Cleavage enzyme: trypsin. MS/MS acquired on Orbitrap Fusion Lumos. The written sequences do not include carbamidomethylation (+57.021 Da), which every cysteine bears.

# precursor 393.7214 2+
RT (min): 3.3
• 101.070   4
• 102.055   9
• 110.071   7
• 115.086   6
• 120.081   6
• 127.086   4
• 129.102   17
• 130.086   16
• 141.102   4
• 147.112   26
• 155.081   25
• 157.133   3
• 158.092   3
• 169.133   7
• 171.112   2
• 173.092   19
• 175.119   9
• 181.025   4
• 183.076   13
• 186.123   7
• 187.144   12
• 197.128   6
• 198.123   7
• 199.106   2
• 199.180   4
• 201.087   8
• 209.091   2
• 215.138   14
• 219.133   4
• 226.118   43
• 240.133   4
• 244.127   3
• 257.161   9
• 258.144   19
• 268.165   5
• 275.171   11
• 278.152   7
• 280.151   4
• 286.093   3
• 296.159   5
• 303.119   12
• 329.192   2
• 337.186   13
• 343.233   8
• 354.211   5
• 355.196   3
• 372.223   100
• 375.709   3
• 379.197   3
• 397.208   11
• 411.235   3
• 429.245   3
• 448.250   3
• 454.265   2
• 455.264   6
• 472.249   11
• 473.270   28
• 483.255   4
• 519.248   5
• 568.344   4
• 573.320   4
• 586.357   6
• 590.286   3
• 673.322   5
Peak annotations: 147.11 y1 +K; 275.17 y2 +Q; 372.22 y3 +P; 473.27 y4 +T; 586.36 y5 +L; 201.09 b2 +EA; 129.10 y1-H2O; 130.09 y1-NH3; 257.16 y2-H2O; 258.14 y2-NH3; 354.21 y3-H2O; 355.20 y3-NH3; 455.26 y4-H2O; 568.34 y5-H2O; 183.08 b2-H2O; 296.16 b3-H2O; 397.21 b4-H2O; 102.06 a1; 173.09 a2; 171.11 int TP-CO; 187.14 int LT-CO; 197.13 int LT-H2O; 198.12 int PQ-CO; 199.11 int TP; 215.14 int LT; 226.12 int PQ; 101.07 imm Q
Possible peptides:
  EALTPQK (99%)
Elemental formula: C34H59N9O12
Calculated monoisotopic mass: 785.4283 Da
Precursor error: -0.1 ppm
Matched intensity: 66%
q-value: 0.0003
Precursor neutral mass: 785.428 Da
Residues whose order the peaks leave open: E1-A2